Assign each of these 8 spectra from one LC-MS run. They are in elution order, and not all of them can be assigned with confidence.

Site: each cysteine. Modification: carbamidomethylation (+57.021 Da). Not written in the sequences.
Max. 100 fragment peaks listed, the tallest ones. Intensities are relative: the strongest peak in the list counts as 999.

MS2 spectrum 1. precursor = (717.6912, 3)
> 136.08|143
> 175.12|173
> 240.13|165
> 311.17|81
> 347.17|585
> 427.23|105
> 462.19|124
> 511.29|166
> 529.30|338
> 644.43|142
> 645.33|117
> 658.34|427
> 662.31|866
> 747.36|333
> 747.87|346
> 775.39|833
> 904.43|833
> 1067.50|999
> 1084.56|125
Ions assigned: 175.12 is y1, 347.17 is y3, 462.19 is y4, 662.31 is y6, 775.39 is y7, 904.43 is y8, 1067.50 is y9, 747.36 is y13 2+, 529.30 is b5, 658.34 is b6, 1084.56 is b10, 511.29 is b5-H2O, 427.23 is internal PSNK, 136.08 is Imm-Y, 747.87 is y13 2+ isotope
Peptide: GTEKLEPSNKYEISIDGDR (0.99)
Modified residues: none
Organism: Mus musculus

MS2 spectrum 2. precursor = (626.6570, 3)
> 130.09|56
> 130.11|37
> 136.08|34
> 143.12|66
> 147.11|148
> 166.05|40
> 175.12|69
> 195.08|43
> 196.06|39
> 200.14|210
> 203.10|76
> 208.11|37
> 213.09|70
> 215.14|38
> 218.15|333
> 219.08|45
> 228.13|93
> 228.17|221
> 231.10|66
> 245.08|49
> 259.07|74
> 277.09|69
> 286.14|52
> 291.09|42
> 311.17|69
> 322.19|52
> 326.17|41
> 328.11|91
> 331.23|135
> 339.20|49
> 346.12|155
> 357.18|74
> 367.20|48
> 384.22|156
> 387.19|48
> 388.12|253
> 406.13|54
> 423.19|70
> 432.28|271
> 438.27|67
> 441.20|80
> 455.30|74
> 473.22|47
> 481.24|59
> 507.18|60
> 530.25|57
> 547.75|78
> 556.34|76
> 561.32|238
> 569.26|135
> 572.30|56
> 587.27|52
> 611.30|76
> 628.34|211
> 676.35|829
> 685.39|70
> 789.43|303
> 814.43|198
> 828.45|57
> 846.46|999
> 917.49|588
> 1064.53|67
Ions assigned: 147.11 is y1, 218.15 is y2, 331.23 is y3, 432.28 is y4, 561.32 is y5, 676.35 is y6, 789.43 is y7, 846.46 is y8, 917.49 is y9, 1064.53 is y10, 228.17 is b2, 455.30 is b4, 556.34 is b5, 685.39 is b6, 814.43 is b7, 481.24 is b8 2+, 130.09 is y1-NH3, 200.14 is y2-H2O, 828.45 is y8-H2O, 438.27 is b4-NH3, 203.10 is internal TE-CO, 213.09 is internal TE-H2O, 215.14 is internal LT, 219.08 is internal M[Oxidation]A, 228.13 is internal NL, 231.10 is internal TE, 245.08 is internal DE, 259.07 is internal EM[Oxidation]-H2O, 277.09 is internal EM[Oxidation], 286.14 is internal GLD, 328.11 is internal DET-H2O, 346.12 is internal DET, 357.18 is internal AGLD, 388.12 is internal EEM[Oxidation]-H2O, 406.13 is internal EEM[Oxidation], 473.22 is internal LTEE, 507.18 is internal TEEM[Oxidation]
Peptide: VKNLTEEM[Oxidation]AGLDETIAK (0.99)
Modified residues: oxidation on M8

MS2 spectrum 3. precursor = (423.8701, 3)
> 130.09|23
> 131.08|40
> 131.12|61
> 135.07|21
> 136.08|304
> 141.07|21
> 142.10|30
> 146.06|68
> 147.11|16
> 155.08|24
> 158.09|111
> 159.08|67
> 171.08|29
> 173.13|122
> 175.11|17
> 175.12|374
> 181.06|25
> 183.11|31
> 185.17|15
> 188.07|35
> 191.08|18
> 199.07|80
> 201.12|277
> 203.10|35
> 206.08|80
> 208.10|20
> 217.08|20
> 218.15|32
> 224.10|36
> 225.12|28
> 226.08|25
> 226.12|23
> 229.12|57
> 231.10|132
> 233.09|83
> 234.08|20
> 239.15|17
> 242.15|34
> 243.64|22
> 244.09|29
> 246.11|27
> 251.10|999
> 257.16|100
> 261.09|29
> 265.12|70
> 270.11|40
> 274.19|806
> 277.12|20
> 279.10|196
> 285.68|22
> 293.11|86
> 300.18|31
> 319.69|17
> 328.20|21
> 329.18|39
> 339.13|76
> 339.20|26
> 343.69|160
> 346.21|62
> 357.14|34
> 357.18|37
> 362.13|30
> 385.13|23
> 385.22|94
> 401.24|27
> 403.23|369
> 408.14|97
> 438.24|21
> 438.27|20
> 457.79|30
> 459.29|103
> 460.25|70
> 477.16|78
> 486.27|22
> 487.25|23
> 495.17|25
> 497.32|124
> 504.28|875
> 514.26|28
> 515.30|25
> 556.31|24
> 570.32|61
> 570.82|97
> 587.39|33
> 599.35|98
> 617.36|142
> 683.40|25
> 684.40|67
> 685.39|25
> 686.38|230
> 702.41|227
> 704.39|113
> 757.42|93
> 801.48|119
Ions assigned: 175.12 is y1, 274.19 is y2, 403.23 is y3, 504.28 is y4, 617.36 is y5, 704.39 is y6, 279.10 is b2, 408.14 is b3, 495.17 is b4, 158.09 is y1-NH3, 257.16 is y2-NH3, 385.22 is y3-H2O, 486.27 is y4-H2O, 487.25 is y4-NH3, 243.64 is y4-H2O 2+, 599.35 is y5-H2O, 300.18 is y5-H2O 2+, 686.38 is y6-H2O, 343.69 is y6-H2O 2+, 757.42 is y7-H2O, 261.09 is b2-H2O, 477.16 is b4-H2O, 251.10 is a2, 131.08 is internal SA-CO, 141.07 is internal SA-H2O, 159.08 is internal SA, 173.13 is internal SL-CO, 183.11 is internal SL-H2O, 199.07 is internal ES-H2O, 201.12 is internal SL, 203.10 is internal TE-CO, 217.08 is internal ES, 229.12 is internal EV, 231.10 is internal TE, 246.11 is internal SAS, 265.12 is internal YE-CO, 293.11 is internal YE, 136.08 is Imm-Y
Peptide: DYESASLTEVR (0.99)
Modified residues: none
Organism: Mus musculus
Another precursor seems to contribute: LQDLVDKLQAK (3+, m/z 424.25): 147.11 is y1, 218.15 is y2, 242.15 is b2, 346.21 is y3, 357.18 is b3, 459.29 is y4, 587.39 is y5, 702.41 is y6, 801.48 is y7

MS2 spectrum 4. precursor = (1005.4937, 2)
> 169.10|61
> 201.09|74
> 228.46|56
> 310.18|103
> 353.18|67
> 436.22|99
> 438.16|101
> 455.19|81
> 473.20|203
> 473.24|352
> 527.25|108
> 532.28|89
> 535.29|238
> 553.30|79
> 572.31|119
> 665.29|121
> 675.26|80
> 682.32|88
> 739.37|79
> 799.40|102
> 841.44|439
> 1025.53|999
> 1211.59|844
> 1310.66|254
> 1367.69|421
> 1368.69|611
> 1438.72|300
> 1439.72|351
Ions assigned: 310.18 is y2, 473.24 is y3, 572.31 is y4, 841.44 is y7, 1025.53 is y9, 1211.59 is y11, 1310.66 is y12, 1367.69 is y13, 1438.72 is y14, 799.40 is b9, 169.10 is b2-H2O, 682.32 is b8-H2O, 201.09 is internal AE, 353.18 is internal PSPA, 527.25 is internal TVYY, 532.28 is internal PATVY, 553.30 is internal PSPATV, 1368.69 is y13 isotope, 1439.72 is y14 isotope
Peptide: VSAENAAGVGEPSPATVYYK (0.90)
Modified residues: none
Organism: Mus musculus

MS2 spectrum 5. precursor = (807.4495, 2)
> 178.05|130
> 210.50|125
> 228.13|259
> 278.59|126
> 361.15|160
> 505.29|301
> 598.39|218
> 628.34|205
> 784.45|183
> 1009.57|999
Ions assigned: 598.39 is y5, 784.45 is y7, 1009.57 is y9, 505.29 is y9 2+, 228.13 is b2
Peptide: LNYTLPQDAPQLLK (0.90)
Modified residues: none
Organism: Mus musculus

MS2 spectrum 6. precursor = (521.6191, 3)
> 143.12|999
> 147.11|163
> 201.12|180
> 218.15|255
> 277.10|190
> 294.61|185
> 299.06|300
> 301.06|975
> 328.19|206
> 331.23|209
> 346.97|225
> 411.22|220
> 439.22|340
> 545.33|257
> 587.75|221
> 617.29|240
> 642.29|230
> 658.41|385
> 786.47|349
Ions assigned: 147.11 is y1, 218.15 is y2, 331.23 is y3, 545.33 is y5, 658.41 is y6, 786.47 is y7, 201.12 is y2-NH3, 328.19 is internal LDV
Peptide: AGEATFTVQLDVLAK (0.90)
Modified residues: none
Organism: Mus musculus

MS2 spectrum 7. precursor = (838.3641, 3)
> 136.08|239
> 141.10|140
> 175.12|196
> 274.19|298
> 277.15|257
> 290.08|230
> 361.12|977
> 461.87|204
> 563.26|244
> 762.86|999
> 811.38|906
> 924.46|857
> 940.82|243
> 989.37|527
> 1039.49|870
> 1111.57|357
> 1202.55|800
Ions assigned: 175.12 is y1, 274.19 is y2, 563.26 is y4, 811.38 is y6, 924.46 is y7, 1039.49 is y8, 1202.55 is y9, 762.86 is y13 2+, 290.08 is b2, 361.12 is b3, 989.37 is b8, 136.08 is Imm-Y
Peptide: CEAWTDPEPGPAYDLTFCEVR (0.99)
Modified residues: only the fixed ones
Organism: Mus musculus

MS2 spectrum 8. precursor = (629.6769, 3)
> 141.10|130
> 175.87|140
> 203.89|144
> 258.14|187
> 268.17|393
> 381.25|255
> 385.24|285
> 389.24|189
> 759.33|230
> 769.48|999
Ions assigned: 389.24 is y3, 769.48 is y7, 385.24 is y7 2+, 258.14 is y2-H2O, 759.33 is b7-H2O, 268.17 is internal PAV, 381.25 is internal PAVI
Peptide: ENM[Oxidation]ATLTVLEPAVIIEK (0.60)

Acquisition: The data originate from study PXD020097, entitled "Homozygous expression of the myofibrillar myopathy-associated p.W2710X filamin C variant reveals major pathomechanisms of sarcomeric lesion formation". The origin of the sample is Mus musculus. Conditions of this sample: material: soleus muscle fiber sarcoplasm, laser-microdissected; extract: tryptic digest. Proteolytic enzyme: trypsin. The peptides were measured on Q Exactive.